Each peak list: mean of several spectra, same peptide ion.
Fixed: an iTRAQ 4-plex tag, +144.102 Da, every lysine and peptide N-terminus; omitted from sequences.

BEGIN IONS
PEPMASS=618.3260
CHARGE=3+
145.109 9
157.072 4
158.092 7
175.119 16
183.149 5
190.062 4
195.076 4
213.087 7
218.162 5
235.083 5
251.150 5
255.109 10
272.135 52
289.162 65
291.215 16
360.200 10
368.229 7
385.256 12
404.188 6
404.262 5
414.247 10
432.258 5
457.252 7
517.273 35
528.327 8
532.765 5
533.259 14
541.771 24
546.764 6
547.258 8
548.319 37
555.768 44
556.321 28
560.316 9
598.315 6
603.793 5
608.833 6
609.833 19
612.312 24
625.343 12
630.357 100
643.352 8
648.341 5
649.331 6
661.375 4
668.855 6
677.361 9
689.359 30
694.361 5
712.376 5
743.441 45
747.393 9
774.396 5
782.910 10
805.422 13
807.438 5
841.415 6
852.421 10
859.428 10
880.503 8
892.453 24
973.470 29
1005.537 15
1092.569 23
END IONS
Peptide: TNPVSSENHLILDNR [high, 99%]
Modifications: only the fixed ones; Intensity explained: 62%; Bonds covered: 12 of 14; Order not shown by the fragments: T1-N2, S6-E7
Interpreted peaks:
- 175.119: y1
- 289.162: y2
- 404.188: y3
- 517.273: y4
- 630.357: y5
- 743.441: y6
- 880.503: y7
- 649.331: y11++
- 747.393: y13++
- 360.200: b2
- 457.252: b3
- 556.321: b4
- 643.352: b5
- 859.428: b7
- 973.470: b8
- 555.768: b9++
- 612.312: b10++
- 668.855: b11++
- 782.910: b13++
- 158.092: y1-NH3
- 272.135: y2-NH3
- 625.343: b5-H2O
- 712.376: b6-H2O
- 841.415: b7-H2O
- 546.764: b9-H2O++
- 547.258: b9-NH3++
- 603.793: b10-NH3++
- 774.396: b13-NH3++
- 218.162: a1
- 528.327: a4
- 251.150: HL internal
- 145.109: intact tag

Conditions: This sample is of Plasmodium falciparum origin. These are HCD spectra.